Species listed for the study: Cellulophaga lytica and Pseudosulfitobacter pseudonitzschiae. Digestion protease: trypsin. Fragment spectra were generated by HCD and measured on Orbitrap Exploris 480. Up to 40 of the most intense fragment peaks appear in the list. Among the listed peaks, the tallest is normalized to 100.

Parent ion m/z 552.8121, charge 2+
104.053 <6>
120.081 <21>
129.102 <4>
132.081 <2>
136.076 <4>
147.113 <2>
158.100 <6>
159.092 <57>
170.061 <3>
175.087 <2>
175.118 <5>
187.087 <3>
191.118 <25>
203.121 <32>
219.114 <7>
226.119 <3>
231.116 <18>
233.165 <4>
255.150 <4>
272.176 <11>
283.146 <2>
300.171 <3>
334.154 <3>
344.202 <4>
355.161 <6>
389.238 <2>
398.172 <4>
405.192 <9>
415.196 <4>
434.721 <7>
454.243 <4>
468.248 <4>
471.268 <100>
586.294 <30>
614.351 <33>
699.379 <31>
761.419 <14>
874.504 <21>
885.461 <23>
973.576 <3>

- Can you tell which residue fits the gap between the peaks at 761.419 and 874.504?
  Gap: 113.085 | Match: leucine or isoleucine (L/I) | Residue mass: 113.084

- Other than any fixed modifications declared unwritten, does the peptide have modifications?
  No, nothing to report.

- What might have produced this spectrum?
  #1 MVLFPQELK (firm)

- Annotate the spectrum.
  y1	147.113
y3	389.238
y5	614.351
y6	761.419
y7	874.504
y8	973.576
b2	231.116
b3	344.202
y1-H2O	129.102
a2	203.121
PQE internal	355.161
PQEL internal	468.248
imm. M	104.053
imm. F	120.081
Likely interfering peptide: AFWLDPAQR (2+, m/z 552.29): y1 175.118, b2 219.114, b3 405.192, y4 471.268, y5 586.294, y6 699.379, y7 885.461